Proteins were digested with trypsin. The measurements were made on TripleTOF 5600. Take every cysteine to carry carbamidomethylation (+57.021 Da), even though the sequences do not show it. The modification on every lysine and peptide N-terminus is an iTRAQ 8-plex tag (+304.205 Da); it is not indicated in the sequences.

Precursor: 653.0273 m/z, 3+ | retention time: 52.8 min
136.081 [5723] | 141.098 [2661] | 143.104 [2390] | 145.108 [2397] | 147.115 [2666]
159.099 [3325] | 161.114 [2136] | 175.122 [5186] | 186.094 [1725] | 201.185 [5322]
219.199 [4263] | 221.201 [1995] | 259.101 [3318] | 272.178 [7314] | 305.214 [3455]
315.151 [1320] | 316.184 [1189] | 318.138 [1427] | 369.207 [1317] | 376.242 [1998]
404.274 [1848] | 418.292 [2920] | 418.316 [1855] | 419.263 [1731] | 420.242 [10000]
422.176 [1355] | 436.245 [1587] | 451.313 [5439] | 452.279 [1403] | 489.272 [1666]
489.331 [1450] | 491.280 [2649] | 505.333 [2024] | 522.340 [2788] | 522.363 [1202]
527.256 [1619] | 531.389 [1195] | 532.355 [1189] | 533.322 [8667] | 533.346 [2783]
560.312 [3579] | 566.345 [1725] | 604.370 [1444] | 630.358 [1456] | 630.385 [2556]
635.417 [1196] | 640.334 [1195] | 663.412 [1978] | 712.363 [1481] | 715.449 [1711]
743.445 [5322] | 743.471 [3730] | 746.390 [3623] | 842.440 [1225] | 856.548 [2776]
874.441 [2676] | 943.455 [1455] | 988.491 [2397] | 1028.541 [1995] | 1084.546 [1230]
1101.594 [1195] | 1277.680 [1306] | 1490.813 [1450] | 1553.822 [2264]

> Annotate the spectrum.
175.122 -> y1, 305.214 -> intact tag, 420.242 -> b1, 489.272 -> y4, 505.333 -> a2, 533.322 -> b2, 560.312 -> y5, 630.385 -> b3, 743.471 -> b4, 746.390 -> y6, 856.548 -> b5, 874.441 -> y7, 988.491 -> y8, 1084.546 -> y9-NH3, 1101.594 -> y9

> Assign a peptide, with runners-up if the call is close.
DLPLLINQWANVTR (high, 99%)